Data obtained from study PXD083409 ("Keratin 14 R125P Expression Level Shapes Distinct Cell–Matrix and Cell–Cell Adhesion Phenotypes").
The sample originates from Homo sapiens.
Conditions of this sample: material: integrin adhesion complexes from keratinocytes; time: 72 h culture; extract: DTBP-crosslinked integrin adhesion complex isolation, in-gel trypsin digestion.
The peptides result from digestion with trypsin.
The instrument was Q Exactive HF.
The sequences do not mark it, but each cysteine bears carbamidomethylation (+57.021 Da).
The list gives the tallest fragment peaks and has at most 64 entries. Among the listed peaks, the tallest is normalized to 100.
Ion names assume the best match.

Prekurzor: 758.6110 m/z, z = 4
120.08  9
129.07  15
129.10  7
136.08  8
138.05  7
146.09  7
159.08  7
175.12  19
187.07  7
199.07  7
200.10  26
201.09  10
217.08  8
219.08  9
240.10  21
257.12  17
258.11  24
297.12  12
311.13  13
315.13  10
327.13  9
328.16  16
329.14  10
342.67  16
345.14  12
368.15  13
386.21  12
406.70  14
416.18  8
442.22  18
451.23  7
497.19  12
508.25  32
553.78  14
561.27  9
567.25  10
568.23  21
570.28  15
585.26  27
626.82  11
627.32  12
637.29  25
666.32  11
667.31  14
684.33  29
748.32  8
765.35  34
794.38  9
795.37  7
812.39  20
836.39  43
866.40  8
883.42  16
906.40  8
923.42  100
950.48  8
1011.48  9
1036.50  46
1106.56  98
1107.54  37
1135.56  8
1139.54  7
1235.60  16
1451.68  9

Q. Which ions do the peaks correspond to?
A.
175.12 y1 +R
451.23 y3 +FE
508.25 y4 +G
637.29 y5 +E
765.35 y6 +Q
836.39 y7 +A
923.42 y8 +S
1036.50 y9 +L
1107.54 y10 +A
1235.60 y11 +Q
1451.68 y13 +SE
257.12 b2 +QQ
585.26 b6
684.33 b7 +V
812.39 b8 +Q
883.42 b9 +A
1011.48 b10 +Q
1139.54 b11 +Q
748.32 y6-NH3
240.10 b2-NH3
297.12 b3-NH3
368.15 b4-NH3
497.19 b5-NH3
567.25 b6-H2O
568.23 b6-NH3
666.32 b7-H2O
667.31 b7-NH3
794.38 b8-H2O
866.40 b9-NH3
129.07 GA internal
159.08 AS internal
187.07 EG internal
199.07 SE-H2O internal
200.10 QA internal
201.09 AE internal
217.08 SE internal
258.11 EQ internal
311.13 EQA-H2O internal
315.13 QEG internal
327.13 SEQ-H2O internal
328.16 QAQ internal
329.14 EQA internal
345.14 SEQ internal
416.18 ASEQ internal
120.08 Imm-F

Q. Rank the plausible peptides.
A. QQGAEAVQAQQLAEGASEQALSAQEGFER [probable]